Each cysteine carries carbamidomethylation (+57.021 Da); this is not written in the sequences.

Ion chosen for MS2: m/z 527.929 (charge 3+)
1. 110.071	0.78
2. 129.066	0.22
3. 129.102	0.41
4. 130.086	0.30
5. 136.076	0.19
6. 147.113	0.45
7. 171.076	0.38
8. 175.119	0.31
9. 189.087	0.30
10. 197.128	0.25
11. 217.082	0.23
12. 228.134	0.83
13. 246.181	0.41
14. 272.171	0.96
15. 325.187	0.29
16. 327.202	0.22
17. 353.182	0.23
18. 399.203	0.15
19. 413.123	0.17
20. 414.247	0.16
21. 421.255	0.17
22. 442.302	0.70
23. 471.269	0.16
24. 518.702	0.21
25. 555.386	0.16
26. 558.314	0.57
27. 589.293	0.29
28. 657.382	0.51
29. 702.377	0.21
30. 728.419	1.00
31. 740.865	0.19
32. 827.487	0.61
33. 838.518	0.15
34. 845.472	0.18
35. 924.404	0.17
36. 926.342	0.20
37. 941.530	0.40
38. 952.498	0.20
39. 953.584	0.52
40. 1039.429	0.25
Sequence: TDDCHPW[Oxidation]VLPVVK (65%); else TDDCHP[Oxidation]WVLPVVK (5%); else something unlisted (30%)
Precursor neutral mass: 1580.765 Da
Peak annotations (best match): {"imm(H)": 110.071, "y4": 442.302, "y8": 953.584, "y1": 147.113, "y2": 246.181, "y1-H2O": 129.102, "y1-NH3": 130.086, "a2": 189.087, "b2": 217.082, "y12(2+)": 740.865, "int. DCH": 413.123, "y5": 555.386, "int. PW[Oxidation]V": 399.203}

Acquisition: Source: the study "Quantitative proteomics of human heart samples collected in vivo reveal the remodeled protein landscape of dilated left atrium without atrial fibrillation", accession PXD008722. Organism: Homo sapiens. The sample: material: right atrium biopsy; clinical group: mitral valve regurgitation; fraction: 5. For digestion, trypsin was used. Peptides were fragmented with HCD and the spectra were recorded on Q Exactive.